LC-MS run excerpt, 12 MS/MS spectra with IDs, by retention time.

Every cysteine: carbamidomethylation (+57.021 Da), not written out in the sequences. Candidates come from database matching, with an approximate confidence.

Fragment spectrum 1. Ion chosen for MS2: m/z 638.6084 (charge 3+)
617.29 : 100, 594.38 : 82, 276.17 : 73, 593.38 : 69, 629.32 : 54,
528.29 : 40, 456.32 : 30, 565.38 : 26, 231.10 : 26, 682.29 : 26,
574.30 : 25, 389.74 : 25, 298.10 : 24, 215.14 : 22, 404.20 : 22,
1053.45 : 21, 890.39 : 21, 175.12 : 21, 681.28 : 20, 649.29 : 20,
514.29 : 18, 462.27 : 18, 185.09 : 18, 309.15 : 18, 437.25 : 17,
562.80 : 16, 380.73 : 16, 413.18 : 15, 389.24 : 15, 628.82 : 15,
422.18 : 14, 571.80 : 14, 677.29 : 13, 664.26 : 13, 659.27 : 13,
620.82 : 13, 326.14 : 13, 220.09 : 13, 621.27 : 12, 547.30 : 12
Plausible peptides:
  EIHCHPSYGTDPEDTR [very likely]
Molecular formula: C79H116N24O30S
Cleavages seen: 5 of 15
Annotated peaks:
mz,ion
175.12,y1
215.14,a2
276.17,y2
309.15,y5^2+
422.18,b7-H2O^2+
617.29,y5
659.27,b5-H2O
890.39,y8
1053.45,y9

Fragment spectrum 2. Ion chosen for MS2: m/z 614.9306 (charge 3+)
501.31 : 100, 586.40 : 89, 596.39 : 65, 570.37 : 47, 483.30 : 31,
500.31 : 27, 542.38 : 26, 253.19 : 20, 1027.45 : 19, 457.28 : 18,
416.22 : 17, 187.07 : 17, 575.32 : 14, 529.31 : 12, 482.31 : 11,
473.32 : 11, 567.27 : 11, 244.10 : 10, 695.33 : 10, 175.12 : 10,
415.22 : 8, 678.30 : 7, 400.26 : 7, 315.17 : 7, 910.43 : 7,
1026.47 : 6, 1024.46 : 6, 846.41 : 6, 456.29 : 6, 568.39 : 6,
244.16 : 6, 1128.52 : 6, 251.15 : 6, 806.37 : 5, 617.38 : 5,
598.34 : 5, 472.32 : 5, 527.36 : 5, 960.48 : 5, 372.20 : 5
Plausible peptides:
  GEGVCSTQNSQQCM[+15.9949]LK [very likely]
Molecular formula: C70H119N23O29S3
Cleavages seen: 6 of 15
Protein: Acrosomal protein SP-10 isoform X1 (ACRV1, A0A8U0NSS9)
Position in protein: 255-270
Annotated peaks:
mz,ion
187.07,b2
244.10,b3
567.27,y4
678.30,y5-NH3
695.33,y5
806.37,y6-NH3
910.43,y7
1024.46,y8

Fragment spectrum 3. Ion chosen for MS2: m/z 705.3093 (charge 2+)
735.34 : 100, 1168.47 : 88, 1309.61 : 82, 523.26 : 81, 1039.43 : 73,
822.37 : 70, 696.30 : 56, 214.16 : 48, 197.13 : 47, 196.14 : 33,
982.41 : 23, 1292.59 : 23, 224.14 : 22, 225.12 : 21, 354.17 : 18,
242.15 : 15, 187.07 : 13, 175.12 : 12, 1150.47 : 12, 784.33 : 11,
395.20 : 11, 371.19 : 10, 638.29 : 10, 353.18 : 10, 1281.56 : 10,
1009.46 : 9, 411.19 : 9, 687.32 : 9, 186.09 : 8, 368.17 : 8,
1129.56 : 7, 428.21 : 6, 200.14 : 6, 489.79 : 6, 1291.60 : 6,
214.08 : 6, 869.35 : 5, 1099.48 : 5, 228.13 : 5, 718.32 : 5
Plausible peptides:
  QLEGCSPDGAGYR [near certain]
Molecular formula: C57H88N18O22S
Cleavages seen: 10 of 12
Protein: Heat shock protein beta-9 (HSPB9, A0A8U0T4G2)
Position in protein: 84-96
Annotated peaks:
mz,ion
175.12,y1
186.09,internal GAG
187.07,internal EG
214.16,a2
224.14,b2-H2O
225.12,b2-NH3
242.15,b2
353.18,b3-H2O
354.17,b3-NH3
368.17,y7^2+
371.19,b3
395.20,y3
411.19,b4-NH3
428.21,b4
523.26,y5
638.29,y6
696.30,precursor-H2O^2+
718.32,y7-NH3
735.34,y7
822.37,y8
869.35,b8-H2O
982.41,y9
1039.43,y10
1150.47,y11-H2O
1168.47,y11
1281.56,y12

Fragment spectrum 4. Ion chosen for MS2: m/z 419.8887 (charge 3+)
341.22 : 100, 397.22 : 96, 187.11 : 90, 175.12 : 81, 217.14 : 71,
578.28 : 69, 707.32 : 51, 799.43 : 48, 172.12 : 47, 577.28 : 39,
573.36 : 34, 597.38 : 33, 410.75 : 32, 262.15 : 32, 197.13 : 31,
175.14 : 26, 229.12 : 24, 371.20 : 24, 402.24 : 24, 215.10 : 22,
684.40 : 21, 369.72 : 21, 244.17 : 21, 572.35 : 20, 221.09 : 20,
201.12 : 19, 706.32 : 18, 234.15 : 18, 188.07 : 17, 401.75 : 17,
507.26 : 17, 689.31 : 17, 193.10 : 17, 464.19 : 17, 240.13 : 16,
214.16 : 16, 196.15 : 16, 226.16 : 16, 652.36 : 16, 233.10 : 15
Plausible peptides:
  MLDVDSQKPPK [near certain]
Molecular formula: C54H92N14O18S
Cleavages seen: 6 of 10
Protein: Cytochrome c oxidase subunit (COX6B2, M3Y833)
Position in protein: 1-11
Annotated peaks:
mz,ion
217.14,a2
226.16,y2-H2O
244.17,y2
341.22,y3
507.26,y9^2+
597.38,y5
684.40,y6
799.43,y7

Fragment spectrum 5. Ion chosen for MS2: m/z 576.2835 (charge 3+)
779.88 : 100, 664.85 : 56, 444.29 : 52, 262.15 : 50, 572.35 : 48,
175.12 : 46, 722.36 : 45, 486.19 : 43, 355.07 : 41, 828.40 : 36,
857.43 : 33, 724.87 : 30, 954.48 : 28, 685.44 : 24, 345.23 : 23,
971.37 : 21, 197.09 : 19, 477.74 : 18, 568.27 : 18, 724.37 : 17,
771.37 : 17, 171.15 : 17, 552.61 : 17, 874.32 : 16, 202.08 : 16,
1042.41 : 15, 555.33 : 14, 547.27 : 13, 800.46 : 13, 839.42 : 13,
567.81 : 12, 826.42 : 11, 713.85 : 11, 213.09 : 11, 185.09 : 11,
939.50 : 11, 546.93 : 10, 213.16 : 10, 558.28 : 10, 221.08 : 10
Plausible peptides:
  APDDERNEDLQVVAR [near certain]
Molecular formula: C70H115N23O28
Cleavages seen: 10 of 14
Annotated peaks:
mz,ion
175.12,y1
185.09,internal PD-CO
213.09,internal PD
345.23,y3
444.29,y4
552.61,y14^3+
555.33,y5-NH3
572.35,y5
664.85,y11^2+
685.44,y6
713.85,y12-NH3^2+
722.36,y12^2+
771.37,y13-NH3^2+
779.88,y13^2+
800.46,y7
828.40,y14^2+
1042.41,b9

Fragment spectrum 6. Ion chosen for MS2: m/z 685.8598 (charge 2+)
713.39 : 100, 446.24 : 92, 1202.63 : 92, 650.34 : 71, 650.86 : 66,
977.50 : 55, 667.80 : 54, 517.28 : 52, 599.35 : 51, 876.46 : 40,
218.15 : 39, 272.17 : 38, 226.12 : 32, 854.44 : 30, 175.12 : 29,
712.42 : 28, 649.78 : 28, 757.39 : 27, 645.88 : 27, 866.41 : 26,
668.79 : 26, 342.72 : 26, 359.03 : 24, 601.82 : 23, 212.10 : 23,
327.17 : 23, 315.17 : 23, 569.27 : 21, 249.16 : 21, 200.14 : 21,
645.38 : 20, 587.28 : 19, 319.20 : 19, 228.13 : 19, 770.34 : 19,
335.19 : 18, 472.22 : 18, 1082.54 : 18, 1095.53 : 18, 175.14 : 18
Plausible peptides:
  APPQTYPVAPMAK [near certain]
Molecular formula: C63H99N15O17S
Cleavages seen: 8 of 12
Protein: IQ domain-containing protein N (IQCN, A0A8U0S9D6)
Position in protein: 425-437
Annotated peaks:
mz,ion
200.14,y2-H2O
218.15,y2
226.12,internal PQ
446.24,y4
517.28,y5
587.28,internal PPQTY
601.82,y11^2+
650.34,y12^2+
713.39,y7
854.44,b8
876.46,y8
977.50,y9
1202.63,y11

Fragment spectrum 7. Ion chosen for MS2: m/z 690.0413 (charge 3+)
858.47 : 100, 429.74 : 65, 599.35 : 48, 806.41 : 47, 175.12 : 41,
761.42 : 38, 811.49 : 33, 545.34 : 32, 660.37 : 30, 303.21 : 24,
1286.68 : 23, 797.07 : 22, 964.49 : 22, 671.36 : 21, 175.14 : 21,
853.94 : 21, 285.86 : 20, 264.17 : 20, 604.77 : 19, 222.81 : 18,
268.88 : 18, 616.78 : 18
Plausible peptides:
  LKTNPVEGLSGNPTDLEKR [very likely]
Molecular formula: C88H150N26O31
Cleavages seen: 8 of 18
Annotated peaks:
mz,ion
175.12,y1
264.17,y4-H2O^2+
303.21,y2
429.74,y7^2+
545.34,y4
660.37,y5
761.42,y6
806.41,y15^2+
858.47,y7
1286.68,y12

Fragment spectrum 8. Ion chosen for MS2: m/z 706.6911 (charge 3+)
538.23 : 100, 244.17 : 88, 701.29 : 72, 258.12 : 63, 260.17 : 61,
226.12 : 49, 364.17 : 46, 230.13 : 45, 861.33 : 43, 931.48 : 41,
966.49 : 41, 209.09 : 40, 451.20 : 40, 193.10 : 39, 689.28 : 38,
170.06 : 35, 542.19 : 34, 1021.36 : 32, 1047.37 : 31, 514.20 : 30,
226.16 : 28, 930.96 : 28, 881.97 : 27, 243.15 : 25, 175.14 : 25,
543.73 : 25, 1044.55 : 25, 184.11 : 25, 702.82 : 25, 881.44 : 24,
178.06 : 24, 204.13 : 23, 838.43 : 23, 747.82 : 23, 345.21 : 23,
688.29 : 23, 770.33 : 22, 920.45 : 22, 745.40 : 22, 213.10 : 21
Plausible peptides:
  WAVSEVQHHDAIIGTETPK [very likely]
Molecular formula: C94H144N26O30
Cleavages seen: 7 of 18
Protein: Alpha-mannosidase (LOC101671390, A0A8U0S118)
Position in protein: 403-421
Annotated peaks:
mz,ion
230.13,a2
244.17,y2
258.12,b2
345.21,y3
745.40,y7
881.44,y16^2+
930.96,y17^2+
966.49,y18^2+
1044.55,y10

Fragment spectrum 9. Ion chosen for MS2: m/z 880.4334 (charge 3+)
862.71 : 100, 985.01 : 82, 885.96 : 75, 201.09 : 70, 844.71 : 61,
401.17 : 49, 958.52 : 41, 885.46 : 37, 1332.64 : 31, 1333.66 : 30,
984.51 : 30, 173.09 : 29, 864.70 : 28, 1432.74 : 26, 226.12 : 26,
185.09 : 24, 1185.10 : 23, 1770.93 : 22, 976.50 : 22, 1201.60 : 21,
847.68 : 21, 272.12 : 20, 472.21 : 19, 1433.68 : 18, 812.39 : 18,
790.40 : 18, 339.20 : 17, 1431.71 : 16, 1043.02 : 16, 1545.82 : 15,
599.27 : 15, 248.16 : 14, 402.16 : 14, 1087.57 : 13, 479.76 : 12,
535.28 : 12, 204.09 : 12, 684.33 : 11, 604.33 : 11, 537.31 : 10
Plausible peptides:
  AEAPSTDPTPQLVMDQPEKENLTK [very likely]
Molecular formula: C112H183N29O42S
Cleavages seen: 10 of 23
Annotated peaks:
mz,ion
173.09,a2
201.09,b2
248.16,y2
272.12,b3
339.20,internal PQL
401.17,internal PSTD
479.76,y8^2+
535.28,y9-NH3^2+
599.27,internal PSTDPT
604.33,y5
885.46,y15^2+
885.96,y15^2+ isotope
958.52,y8
984.51,y17^2+
1201.60,y10
1332.64,y11
1431.71,y12

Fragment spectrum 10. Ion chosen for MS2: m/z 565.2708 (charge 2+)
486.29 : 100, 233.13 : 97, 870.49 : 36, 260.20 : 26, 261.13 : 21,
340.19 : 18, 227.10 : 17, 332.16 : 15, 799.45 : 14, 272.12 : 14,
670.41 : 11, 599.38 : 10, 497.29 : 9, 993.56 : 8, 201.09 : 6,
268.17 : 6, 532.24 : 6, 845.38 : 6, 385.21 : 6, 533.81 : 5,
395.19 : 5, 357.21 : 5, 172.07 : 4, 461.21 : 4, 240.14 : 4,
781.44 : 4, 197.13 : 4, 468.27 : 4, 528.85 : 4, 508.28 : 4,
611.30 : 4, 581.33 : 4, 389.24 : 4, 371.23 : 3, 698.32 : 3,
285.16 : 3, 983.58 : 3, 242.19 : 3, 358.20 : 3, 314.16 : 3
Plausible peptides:
  NGIFYDCIK [very likely]
Molecular formula: C51H76N12O15S
Cleavages seen: 4 of 8
Protein: Binder of sperm protein homolog 1 (LOC106007309, A0A8U0TG33)
Position in protein: 43-51
Annotated peaks:
mz,ion
172.07,b2
242.19,y2-H2O
260.20,y2
285.16,b3
698.32,y5
845.38,y6
Further peaks fit a co-eluting peptide: M[+15.9949]IAEAIPELK/2 at m/z 565.81, with b2 261.13, b3 332.16, y3 389.24, b4 461.21, y4 486.29, b5 532.24, y5 599.38, y6 670.41, y7 799.45, y8 870.49, y9 983.58

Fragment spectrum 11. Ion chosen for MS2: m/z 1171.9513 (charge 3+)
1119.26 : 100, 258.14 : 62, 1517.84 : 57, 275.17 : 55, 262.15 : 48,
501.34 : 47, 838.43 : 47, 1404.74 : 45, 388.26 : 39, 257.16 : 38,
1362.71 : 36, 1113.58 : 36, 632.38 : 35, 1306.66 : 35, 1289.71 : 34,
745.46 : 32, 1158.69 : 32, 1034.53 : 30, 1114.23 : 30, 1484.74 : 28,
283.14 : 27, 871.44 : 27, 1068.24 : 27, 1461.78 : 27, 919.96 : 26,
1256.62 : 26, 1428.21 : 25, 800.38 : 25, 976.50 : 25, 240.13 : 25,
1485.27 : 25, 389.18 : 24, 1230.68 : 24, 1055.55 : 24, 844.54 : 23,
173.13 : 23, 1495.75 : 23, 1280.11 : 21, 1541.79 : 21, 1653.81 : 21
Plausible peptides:
  GTPGPSTSLKENQQLDSQKLDMSNIVLMLIQK [very likely]
Molecular formula: C150H257N41O51S2
Cleavages seen: 13 of 31
Protein: A-kinase anchor protein 4 (AKAP4, A0A8U0MUB6)
Position in protein: 596-627
Annotated peaks:
mz,ion
257.16,y2-H2O
258.14,y2-NH3
275.17,y2
388.26,y3
501.34,y4
632.38,y5
745.46,y6
844.54,y7
1055.55,b11
1119.26,y30^3+
1158.69,y10
1289.71,y11
1404.74,y12
1517.84,y13
1653.81,b16

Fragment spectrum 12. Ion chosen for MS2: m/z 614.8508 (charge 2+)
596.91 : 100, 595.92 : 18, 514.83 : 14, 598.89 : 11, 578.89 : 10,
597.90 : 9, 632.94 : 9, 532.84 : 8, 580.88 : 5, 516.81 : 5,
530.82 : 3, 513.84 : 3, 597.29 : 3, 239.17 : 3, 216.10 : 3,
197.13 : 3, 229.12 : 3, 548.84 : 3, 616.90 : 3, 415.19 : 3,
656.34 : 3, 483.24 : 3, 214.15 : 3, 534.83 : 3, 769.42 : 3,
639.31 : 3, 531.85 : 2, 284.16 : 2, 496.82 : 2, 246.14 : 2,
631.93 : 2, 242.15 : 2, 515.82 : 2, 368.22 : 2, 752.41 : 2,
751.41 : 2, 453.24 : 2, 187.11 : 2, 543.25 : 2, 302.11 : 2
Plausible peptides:
  QLLDWLLTNL [very likely]
Molecular formula: C58H93N13O16
Cleavages seen: 4 of 9
Protein: A-kinase anchor protein 4 (AKAP4, A0A8U0MUB6)
Position in protein: 838-847
Annotated peaks:
mz,ion
214.15,a2
229.12,y2-NH3
242.15,b2
246.14,y2
453.24,b4-NH3
639.31,b5-NH3
656.34,b5
751.41,b6-H2O
752.41,b6-NH3
769.42,b6

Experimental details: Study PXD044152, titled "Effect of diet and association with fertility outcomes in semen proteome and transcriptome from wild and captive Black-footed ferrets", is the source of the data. Sample source (organism): Mustela nigripes. Semen from wild and captive black-footed ferrets kept on different diets (wild prairie dog diet, control horsemeat diet, vitamin E supplemented diet, carcass diet) was profiled by proteomics and transcriptomics to explore links between diet, captivity and fertility. For proteomics, semen from animals of the same diet group was pooled because protein amounts were small. Cleaved with trypsin.